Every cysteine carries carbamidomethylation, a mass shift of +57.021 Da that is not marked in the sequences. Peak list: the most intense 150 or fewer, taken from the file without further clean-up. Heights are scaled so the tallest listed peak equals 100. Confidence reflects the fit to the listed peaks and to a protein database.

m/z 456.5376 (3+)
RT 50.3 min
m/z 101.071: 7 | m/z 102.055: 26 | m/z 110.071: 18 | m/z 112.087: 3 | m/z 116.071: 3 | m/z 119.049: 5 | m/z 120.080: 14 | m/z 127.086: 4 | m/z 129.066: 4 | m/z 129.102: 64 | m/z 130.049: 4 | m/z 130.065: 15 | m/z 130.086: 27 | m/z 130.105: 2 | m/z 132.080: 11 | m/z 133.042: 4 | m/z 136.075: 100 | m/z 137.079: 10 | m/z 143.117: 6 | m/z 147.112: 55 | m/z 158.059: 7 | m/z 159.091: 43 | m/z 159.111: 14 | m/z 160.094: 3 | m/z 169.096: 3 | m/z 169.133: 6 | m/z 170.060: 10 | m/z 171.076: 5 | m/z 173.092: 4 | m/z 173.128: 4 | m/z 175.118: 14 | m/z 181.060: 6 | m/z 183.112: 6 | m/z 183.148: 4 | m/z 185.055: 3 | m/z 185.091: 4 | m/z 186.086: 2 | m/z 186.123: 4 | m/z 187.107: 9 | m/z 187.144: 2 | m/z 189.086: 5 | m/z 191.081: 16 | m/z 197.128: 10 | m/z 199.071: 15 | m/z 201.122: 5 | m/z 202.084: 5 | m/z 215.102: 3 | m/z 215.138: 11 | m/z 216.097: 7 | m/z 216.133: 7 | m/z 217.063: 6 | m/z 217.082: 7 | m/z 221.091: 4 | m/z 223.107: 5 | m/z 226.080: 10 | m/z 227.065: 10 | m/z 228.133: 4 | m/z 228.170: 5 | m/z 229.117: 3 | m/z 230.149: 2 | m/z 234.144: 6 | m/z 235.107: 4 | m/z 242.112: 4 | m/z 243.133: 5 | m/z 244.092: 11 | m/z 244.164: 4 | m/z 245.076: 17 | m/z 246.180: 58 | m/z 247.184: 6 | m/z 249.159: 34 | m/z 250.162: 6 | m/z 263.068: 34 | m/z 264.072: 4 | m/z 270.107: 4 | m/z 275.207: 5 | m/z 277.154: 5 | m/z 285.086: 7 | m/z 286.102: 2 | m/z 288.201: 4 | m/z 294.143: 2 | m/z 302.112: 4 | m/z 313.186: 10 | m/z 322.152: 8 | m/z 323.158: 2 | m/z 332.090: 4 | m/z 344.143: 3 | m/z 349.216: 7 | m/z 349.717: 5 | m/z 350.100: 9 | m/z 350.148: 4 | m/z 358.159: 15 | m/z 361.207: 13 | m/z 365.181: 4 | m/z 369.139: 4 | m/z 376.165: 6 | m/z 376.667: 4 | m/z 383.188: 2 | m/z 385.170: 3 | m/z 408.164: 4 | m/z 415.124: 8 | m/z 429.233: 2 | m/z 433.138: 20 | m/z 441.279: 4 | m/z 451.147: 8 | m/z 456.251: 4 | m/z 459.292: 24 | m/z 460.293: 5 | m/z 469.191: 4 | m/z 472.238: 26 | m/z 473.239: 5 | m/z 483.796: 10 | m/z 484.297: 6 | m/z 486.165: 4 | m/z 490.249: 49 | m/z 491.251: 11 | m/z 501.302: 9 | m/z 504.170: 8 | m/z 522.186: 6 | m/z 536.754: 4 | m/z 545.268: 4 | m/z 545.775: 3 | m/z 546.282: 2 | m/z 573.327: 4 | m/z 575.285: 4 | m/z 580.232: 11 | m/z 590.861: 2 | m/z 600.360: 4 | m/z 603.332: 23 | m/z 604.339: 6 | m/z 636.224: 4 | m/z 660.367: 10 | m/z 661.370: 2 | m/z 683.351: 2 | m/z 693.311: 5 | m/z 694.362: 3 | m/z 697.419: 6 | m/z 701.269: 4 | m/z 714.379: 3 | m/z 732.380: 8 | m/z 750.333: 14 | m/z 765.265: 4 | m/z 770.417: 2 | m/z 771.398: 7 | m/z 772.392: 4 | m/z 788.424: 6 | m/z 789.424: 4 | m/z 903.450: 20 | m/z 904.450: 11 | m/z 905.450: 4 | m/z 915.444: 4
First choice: M(ox)DSTANEIEDVK - 99%
Mods: oxidation on M1; Elemental formula: C54H90N14O25S; Calculated mass: 1366.5922 Da; Error: -0.9 ppm; Bonds covered: 10 of 11; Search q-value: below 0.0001; Protein match: Protein disulfide-isomerase (MEDL_49254, A0A8S3TYR7); Protein's organism: Mytilus edulis; Measured neutral mass: 1366.591 Da
Peak annotations: {"102.055": "imm. E", "129.102": "y(1)-H2O", "130.086": "y(1)-NH3", "147.112": "y(1)", "199.071": "b(2)-CH4SO", "228.170": "y(2)-H2O", "246.180": "y(2)", "247.184": "y(2) isotope", "263.068": "b(2)", "264.072": "b(2) isotope", "286.102": "b(3)-CH4SO", "332.090": "b(3)-H2O", "344.143": "internal-EDV", "350.100": "b(3)", "358.159": "internal-IED", "361.207": "y(3)", "433.138": "b(4)-H2O", "451.147": "b(4)", "472.238": "y(4)-H2O", "473.239": "y(4)-H2O isotope", "490.249": "y(4)", "491.251": "y(4) isotope", "504.170": "b(5)-H2O", "522.186": "b(5)", "603.332": "y(5)", "604.339": "y(5) isotope", "636.224": "b(6)", "701.269": "b(7)-CH4SO", "732.380": "y(6)", "765.265": "b(7)"}

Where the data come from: organism=Mytilus edulis. Sample details: material: digestive gland mitochondria; extract: phosphoprotein enrichment; treatment: hypoxia-reoxygenation (10 min anoxia, 15 min reoxygenation). Enzymatic digestion was performed using trypsin. Source instrument: Q Exactive.